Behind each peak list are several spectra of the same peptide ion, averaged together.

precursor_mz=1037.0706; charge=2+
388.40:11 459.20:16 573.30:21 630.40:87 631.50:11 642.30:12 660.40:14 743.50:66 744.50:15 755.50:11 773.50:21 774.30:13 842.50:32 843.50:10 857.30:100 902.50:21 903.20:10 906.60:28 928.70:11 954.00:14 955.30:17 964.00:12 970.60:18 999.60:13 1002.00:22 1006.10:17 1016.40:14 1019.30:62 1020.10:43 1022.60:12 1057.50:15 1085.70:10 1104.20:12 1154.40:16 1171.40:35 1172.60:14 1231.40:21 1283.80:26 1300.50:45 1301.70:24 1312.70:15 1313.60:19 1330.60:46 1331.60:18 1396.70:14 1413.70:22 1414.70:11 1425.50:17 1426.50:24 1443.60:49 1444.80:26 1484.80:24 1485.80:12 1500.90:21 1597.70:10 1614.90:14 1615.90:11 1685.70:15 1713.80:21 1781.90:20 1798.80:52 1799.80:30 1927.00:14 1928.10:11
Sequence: SLFQIAIENSQVLGNALGAK
Estimated confidence: confident, 99%
Matched intensity: 64%
Protein: NASP-related protein sim3 (sim3, Q9USQ4)
Location: 83-102
Order not shown by the fragments: S1-I5, G18-A19
Ion assignments: {"630.40": "y7", "743.50": "y8", "1798.80": "b17", "1443.60": "b13", "1330.60": "b12", "1300.50": "y13", "1171.40": "y12", "842.50": "y9", "1799.80": "b17 13C", "1484.80": "y15", "1301.70": "y13 13C", "1413.70": "y14", "1500.90": "b14", "773.50": "b7", "902.50": "b8", "573.30": "y6", "1781.90": "b17-NH3", "1313.60": "b12-NH3", "1331.60": "b12 13C", "970.60": "y10", "459.20": "y5 or b4-NH3", "1685.70": "b16", "1057.50": "y11", "1312.70": "b12-H2O", "744.50": "y8 13C", "1172.60": "y12 13C", "1614.90": "b15", "1927.00": "b19", "1396.70": "y14-NH3", "660.40": "b6", "1016.40": "b9", "999.60": "b9-NH3", "1485.80": "y15 13C", "642.30": "b6-H2O", "1928.10": "b19 13C", "388.40": "y4", "1615.90": "b15 13C", "631.50": "y7 13C", "1414.70": "y14 13C", "755.50": "b7-H2O", "1597.70": "y16 or b15-NH3", "843.50": "y9 13C"}

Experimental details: Sampled organism(s): Schizosaccharomyces pombe. Dissociation method: CID. Low-resolution MS/MS; allow 0.5 m/z on fragment masses.